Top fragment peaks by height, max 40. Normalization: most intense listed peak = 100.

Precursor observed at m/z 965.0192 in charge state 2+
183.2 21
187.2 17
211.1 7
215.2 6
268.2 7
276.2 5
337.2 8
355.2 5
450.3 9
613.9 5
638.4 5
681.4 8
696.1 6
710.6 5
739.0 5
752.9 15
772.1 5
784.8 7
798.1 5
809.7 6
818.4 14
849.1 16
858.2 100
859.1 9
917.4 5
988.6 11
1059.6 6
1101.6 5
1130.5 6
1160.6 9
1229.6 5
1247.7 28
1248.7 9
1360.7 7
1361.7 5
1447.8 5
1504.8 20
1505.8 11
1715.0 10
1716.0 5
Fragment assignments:
y16^2: 858.2
y11: 1247.7
y14: 1504.8
a2: 187.2
y16-H2O^2: 849.1
y14^2: 752.9
y6: 818.4
y14+i: 1505.8
y8: 988.6
y16: 1715.0
y10: 1160.6
y5: 681.4
y12: 1360.7
b2: 215.2
y9: 1059.6
y15^2: 809.7
y11-H2O: 1229.6
y12+i: 1361.7
y7: 917.4
y13: 1447.8
y16+i: 1716.0
y2: 276.2
Proposed peptide: TIPIGSISTAAVHEYLEK (99%)
Chemical formula: C87H141N21O28 | Calculated mass: 1928.0255 Da | Matched intensity: 71% | Cleavages seen: 13 of 17 | Source protein: Tyrosine recombinase XerC (xerC, B8I2V9) | Position in protein: 175-192 | Taxon: Ruminiclostridium cellulolyticum | Measured neutral mass: 1928.024 Da | Order taken from the database: T1-I2, E14-L16, E17-K18

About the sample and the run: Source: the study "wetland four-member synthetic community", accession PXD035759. Recorded for this sample: organism: Ruminiclostridium cellulolyticum + Desulfovibrio vulgaris + Methanospirillum hungatei + Methanosaeta concilii; strain: H10 + Hildenborough + JF-1 + GP6; material: cells (quad-culture cell pellet); medium: modified VM medium with 10 g/L cellulose. The proteins were cleaved with trypsin. MS2 spectra: HCD, acquired on LTQ Orbitrap Elite. Expect fragment mass errors of up to 0.5 m/z.